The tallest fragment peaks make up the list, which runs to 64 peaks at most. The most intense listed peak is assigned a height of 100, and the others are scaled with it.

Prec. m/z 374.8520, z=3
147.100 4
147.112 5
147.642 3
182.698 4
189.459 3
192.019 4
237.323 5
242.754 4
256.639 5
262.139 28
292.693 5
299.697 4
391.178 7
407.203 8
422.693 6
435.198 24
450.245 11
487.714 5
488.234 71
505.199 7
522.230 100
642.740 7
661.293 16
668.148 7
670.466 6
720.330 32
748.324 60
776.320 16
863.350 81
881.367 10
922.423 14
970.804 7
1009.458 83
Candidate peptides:
* LSYRDPEDK | 99%
Modified residues: none
Calculated monoisotopic mass: 1121.5353 Da
Precursor mass error: -1.0 ppm
Backbone bonds with an ion: 6 of 8
From protein: Threonine--tRNA ligase (thrS, P67584)
Protein positions: 422-430
Species: Staphylococcus aureus
Precursor neutral mass: 1121.534 Da
Annotated peaks:
* 147.112 = y1
* 262.139 = y2
* 391.178 = y3
* 407.203 = internal-SYR
* 422.693 = b7-NH3++
* 435.198 = internal-YRD
* 488.234 = y4
* 522.230 = internal-SYRD
* 922.423 = y7
* 1009.458 = y8

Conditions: Sample organism: Staphylococcus aureus. Recorded for this sample: extract: insoluble protein fraction, trypsin digest. Enzyme used for proteolysis: trypsin. Instrument of acquisition: Q Exactive.